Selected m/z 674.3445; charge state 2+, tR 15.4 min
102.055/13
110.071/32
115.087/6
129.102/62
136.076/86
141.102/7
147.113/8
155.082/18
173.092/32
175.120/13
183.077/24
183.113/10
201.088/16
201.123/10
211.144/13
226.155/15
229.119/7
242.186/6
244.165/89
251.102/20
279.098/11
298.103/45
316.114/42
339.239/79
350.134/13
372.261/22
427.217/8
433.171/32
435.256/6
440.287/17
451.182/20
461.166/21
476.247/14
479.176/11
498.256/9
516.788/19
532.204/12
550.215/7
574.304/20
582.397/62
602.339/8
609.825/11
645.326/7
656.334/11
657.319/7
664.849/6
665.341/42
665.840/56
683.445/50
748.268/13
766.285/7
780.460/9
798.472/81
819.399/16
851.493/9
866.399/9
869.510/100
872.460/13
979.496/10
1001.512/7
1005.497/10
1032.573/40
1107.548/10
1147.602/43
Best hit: EADYADTPLKPK (near certain)
Modifications: none
Elemental formula: C60H94N14O21
Cleavages seen: 10 of 11
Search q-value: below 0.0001
Source protein: HNH Cas9-type domain-containing protein (Amuc_2010, B2UP49)
Protein positions: 452-463
Precursor neutral mass: 1346.674 Da
Order not shown by the fragments: P8-L9
Ion assignments: 102.055 a1 | 129.102 y1-H2O | 136.076 immonium Y | 147.113 y1 | 173.092 a2 | 183.077 b2-H2O | 201.088 b2 | 211.144 internal-PL | 226.155 y2-H2O | 242.186 internal-LK | 244.165 y2 | 251.102 internal-DY-CO | 279.098 internal-DY | 298.103 b3-H2O | 316.114 b3 | 339.239 internal-PLK | 350.134 internal-ADY | 372.261 y3 | 427.217 internal-DTPL | 435.256 y8(2+) | 440.287 internal-TPLK | 451.182 a4 | 461.166 b4-H2O | 479.176 b4 | 516.788 y9(2+) | 532.204 b5-H2O | 550.215 b5 | 574.304 y10(2+) | 582.397 y5 | 609.825 y11(2+) | 665.341 precursor-H2O(2+) | 665.840 precursor-H2O(2+) isotope | 683.445 y6 | 766.285 b7 | 780.460 y7-H2O | 798.472 y7 | 851.493 y8-H2O | 869.510 y8 | 1032.573 y9 | 1147.602 y10

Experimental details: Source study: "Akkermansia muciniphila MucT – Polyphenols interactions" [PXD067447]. organism=Akkermansia muciniphila ATCC BAA-835. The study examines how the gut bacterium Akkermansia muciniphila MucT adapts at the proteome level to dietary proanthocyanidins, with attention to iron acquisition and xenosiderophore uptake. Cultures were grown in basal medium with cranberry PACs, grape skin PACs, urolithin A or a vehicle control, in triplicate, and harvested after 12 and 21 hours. Sample conditions: strain: MucT (ATCC BAA-835); material: cells; medium: basal medium; treatment: vehicle control; time: 21 h. Proteins were digested with trypsin. Instrument and fragmentation method: Orbitrap Exploris 480, HCD.